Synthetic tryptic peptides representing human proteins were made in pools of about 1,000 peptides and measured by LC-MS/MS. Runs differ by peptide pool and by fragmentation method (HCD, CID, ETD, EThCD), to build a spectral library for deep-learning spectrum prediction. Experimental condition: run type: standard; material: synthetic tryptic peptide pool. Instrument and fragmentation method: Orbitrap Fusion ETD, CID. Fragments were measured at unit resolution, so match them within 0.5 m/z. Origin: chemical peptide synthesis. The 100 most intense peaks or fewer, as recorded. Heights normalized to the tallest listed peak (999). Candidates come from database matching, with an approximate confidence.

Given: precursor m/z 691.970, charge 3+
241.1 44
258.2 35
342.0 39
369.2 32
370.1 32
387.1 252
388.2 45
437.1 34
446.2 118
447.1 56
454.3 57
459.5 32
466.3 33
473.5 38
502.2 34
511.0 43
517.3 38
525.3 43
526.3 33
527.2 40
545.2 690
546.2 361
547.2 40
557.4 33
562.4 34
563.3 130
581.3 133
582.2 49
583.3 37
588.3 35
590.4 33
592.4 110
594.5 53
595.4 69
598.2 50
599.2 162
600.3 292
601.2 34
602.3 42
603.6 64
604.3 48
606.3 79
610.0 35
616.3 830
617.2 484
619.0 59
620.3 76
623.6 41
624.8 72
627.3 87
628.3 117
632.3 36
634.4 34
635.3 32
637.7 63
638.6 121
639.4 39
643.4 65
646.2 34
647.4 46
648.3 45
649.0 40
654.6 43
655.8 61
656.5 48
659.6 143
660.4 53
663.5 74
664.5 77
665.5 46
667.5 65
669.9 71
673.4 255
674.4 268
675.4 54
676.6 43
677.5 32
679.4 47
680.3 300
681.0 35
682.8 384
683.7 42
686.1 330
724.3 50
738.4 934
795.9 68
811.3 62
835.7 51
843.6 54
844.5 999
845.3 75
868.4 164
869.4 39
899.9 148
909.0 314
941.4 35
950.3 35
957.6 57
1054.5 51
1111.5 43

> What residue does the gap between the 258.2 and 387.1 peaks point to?
Peak-to-peak difference 128.9; matches glutamate (E), residue mass 129.0.

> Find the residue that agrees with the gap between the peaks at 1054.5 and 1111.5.
Gap: 57.0 | Match: glycine (G) | Residue mass: 57.0

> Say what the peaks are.
258.2 b(2), 387.1 b(3), 388.2 b(3) 13C, 563.3 y(5)-NH3 or y(16) 3+, 581.3 b(5)-H2O, 582.2 b(5)-H2O 13C, 599.2 b(5), 638.6 y(18) 3+, 686.1 p-H2O 3+, 724.3 y(7), 738.4 y(14) 2+, 811.3 y(8), 844.5 y(16) 2+, 868.4 y(9), 869.4 y(9) 13C, 899.9 y(17)-H2O 2+, 909.0 y(17) 2+, 1054.5 y(10), 1111.5 y(11)

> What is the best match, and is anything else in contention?
C[Carbamidomethyl]PEPDARHGWGSGSNAGYR [0.99]

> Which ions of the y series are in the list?
y7, y8, y9, y10, y11, y14, y16, y17 and y18.